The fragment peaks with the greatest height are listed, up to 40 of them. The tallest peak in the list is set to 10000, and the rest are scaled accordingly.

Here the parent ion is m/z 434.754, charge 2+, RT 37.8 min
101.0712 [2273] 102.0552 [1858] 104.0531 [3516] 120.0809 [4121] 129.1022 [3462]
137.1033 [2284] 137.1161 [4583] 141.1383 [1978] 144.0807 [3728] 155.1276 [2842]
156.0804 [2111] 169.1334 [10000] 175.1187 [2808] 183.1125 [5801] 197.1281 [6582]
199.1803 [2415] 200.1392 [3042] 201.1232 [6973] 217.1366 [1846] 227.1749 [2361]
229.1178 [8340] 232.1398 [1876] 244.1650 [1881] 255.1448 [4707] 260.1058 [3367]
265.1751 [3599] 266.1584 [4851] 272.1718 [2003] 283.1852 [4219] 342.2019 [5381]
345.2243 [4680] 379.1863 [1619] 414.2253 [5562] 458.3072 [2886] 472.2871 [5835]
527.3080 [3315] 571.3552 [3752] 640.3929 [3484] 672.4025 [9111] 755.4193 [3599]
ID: LDLLMQK[Label:13C(6)15N(2)] [0.90]
PTMs: a heavy SILAC label on K7 | Molecular formula: C32[13C]6H69N7[15N]2O11S | Matched intensity: 39% | Bonds covered: 6 of 6 | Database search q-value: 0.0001 | Measured neutral mass: 867.493 Da
Marked peaks: b2 229.1178 | a2 201.1232 | y3 414.2253 | b3 342.2019 | y2-NH3 266.1584 | y1-H2O 137.1161 | y2 283.1852 | y2-H2O 265.1751 | y6 755.4193 | imm(M) 104.0531 | y5 640.3929 | y4 527.3080 | y1 155.1276 | imm(Q) 101.0712

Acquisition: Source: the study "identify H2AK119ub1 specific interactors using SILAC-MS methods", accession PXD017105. The sample material stems from Homo sapiens. Recorded for this sample: strain: HEK293T; material: nuclear extract pull-down; extract: mononucleosome pull-down, in-gel digest; bait: H2AK119ub1 mononucleosome and unmodified H2A mononucleosome mixed. Proteins were cut into peptides with trypsin. Mass spectrometer Q Exactive, fragmentation HCD.